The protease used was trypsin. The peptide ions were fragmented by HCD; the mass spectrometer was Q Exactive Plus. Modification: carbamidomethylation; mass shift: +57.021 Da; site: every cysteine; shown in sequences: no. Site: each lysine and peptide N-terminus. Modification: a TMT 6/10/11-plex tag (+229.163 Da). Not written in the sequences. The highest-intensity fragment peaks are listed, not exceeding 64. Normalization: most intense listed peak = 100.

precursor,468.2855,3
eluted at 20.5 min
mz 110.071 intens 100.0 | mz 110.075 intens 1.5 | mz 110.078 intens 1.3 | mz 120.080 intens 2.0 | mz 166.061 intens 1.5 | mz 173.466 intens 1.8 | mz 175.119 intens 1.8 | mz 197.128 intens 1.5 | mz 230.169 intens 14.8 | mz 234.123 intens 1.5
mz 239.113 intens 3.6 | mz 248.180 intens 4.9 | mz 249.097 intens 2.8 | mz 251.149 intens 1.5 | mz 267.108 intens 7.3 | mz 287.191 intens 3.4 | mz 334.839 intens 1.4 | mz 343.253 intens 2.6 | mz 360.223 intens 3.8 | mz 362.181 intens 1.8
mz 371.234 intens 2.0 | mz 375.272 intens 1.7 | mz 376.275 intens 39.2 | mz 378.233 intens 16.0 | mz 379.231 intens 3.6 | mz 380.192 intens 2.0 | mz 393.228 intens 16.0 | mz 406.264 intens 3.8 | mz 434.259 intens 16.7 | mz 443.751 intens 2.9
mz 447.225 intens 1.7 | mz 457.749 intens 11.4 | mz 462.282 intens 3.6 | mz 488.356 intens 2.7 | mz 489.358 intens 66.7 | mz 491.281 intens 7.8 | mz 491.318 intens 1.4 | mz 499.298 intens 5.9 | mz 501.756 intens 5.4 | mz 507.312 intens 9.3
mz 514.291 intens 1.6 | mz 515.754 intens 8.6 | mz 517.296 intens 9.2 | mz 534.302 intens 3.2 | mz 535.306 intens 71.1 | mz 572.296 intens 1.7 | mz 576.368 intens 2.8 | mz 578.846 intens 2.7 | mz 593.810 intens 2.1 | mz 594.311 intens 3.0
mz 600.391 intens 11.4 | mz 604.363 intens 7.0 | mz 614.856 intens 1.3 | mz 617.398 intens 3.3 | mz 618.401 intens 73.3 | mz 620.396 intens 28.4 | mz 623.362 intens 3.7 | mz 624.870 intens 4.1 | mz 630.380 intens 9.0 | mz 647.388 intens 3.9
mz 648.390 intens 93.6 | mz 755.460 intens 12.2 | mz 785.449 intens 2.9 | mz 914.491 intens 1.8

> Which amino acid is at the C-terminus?
K, that is, lysine.

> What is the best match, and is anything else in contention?
GFTLHELK
Confidence: 0.99

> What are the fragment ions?
110.071 H immonium; 648.390 b4; 618.401 y3; 535.306 b3; 489.358 y2; 376.275 y1; 620.396 a4; 434.259 b2; 378.233 y4(2+); 393.228 b5(2+); 230.169 tag ion; 755.460 y4; 457.749 b6(2+); 600.391 y3-18; 507.312 a3; 517.296 b3-18; 630.380 b4-18; 267.108 HE internal; 406.264 a2; 239.113 HE-28 internal; 462.282 parent-18(3+); 287.191 b1; 785.449 b5; 249.097 HE-18 internal; 120.080 F immonium; 380.192 LHE internal; 914.491 b6; 362.181 LHE-18 internal; 514.291 b7(2+); 251.149 LH internal